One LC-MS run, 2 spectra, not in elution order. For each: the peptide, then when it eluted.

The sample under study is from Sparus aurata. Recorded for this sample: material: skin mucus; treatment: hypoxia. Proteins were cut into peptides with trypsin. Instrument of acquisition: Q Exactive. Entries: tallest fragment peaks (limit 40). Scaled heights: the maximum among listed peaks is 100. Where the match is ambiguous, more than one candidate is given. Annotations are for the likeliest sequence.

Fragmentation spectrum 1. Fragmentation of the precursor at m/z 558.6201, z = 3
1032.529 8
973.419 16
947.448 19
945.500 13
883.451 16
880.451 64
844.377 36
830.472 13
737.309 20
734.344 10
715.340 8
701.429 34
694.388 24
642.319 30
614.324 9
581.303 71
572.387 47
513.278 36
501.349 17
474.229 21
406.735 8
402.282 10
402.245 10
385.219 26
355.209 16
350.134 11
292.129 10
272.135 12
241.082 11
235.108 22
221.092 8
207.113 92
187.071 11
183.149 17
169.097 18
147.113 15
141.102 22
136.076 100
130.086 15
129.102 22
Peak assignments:
* 129.102 = y1-18
* 130.086 = y1-17
* 147.113 = y1
* 272.135 = b2
* 385.219 = b3
* 402.282 = y3
* 406.735 = y7-18^2+
* 501.349 = y4
* 513.278 = b4
* 572.387 = y5
* 614.324 = a5
* 642.319 = b5
* 701.429 = y6
* 830.472 = y7
* 844.377 = b7
* 945.500 = y8
* 973.419 = b8
* 1032.529 = y9
Top candidate: RDIQESDEEAVRVK, 0.99
RT: 21.2 min

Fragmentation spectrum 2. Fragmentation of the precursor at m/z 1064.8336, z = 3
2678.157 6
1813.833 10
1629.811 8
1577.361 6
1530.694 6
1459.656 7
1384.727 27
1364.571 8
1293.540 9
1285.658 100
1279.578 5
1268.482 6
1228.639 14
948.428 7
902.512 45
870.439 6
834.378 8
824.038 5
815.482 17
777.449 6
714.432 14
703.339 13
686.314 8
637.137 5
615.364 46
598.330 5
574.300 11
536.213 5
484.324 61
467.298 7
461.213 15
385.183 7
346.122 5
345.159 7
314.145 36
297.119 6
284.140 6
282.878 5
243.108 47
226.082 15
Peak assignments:
* 226.082 = b2-17
* 243.108 = b2
* 297.119 = b3-17
* 314.145 = b3
* 345.159 = int(NMV)
* 346.122 = int(SEE)
* 385.183 = int(AAQN)
* 461.213 = b4
* 467.298 = y4-17
* 484.324 = y4
* 574.300 = b5
* 615.364 = y5
* 686.314 = b6-17
* 703.339 = b6
* 714.432 = y6
* 815.482 = y7
* 834.378 = b7
* 870.439 = y15-18^2+
* 902.512 = y8
* 948.428 = b8
* 1228.639 = y10
* 1285.658 = y11
* 1293.540 = b11
* 1364.571 = b12
* 1384.727 = y12
* 1629.811 = y14
Top candidate: NQAFLEMNSEEAAQNMVGYYSTVMPVIR, 0.99
RT: 143.8 min